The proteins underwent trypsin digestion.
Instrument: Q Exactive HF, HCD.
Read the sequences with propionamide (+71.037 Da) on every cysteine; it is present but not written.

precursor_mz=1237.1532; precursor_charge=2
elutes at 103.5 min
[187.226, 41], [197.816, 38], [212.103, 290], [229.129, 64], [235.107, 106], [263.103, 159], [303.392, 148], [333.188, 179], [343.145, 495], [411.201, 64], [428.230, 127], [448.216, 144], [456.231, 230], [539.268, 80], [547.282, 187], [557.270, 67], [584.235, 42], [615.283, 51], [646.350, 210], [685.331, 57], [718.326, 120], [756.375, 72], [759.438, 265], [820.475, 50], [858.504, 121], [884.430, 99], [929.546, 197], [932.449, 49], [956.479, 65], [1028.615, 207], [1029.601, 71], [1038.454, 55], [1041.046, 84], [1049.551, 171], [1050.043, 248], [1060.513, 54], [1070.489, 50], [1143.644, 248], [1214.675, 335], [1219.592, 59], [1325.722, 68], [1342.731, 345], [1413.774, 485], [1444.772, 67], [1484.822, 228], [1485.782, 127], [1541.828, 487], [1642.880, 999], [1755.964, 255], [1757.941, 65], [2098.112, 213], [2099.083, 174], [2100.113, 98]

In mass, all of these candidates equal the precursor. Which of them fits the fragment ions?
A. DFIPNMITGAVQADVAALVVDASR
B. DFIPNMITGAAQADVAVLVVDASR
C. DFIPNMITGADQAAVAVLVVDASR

The answer is B. The counts of b and y ions that match are 16 for A, 22 for B and 19 for C.

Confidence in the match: confident
Fragment annotation: 333.188 y3; 448.216 y4; 547.282 y5; 646.350 y6; 759.438 y7; 858.504 y8; 929.546 y9; 1028.615 y10; 1143.644 y11; 1214.675 y12; 1342.731 y13; 1413.774 y14; 1484.822 y15; 1541.828 y16; 1642.880 y17; 1755.964 y18; 2098.112 y21; 1049.551 y21^2+; 263.103 b2; 718.326 b6; 932.449 b8; 1060.513 b10; 1325.722 y13-NH3; 1041.046 y21-NH3^2+; 235.107 a2; 212.103 int. PN; 343.145 int. PNM; 456.231 int. IPNM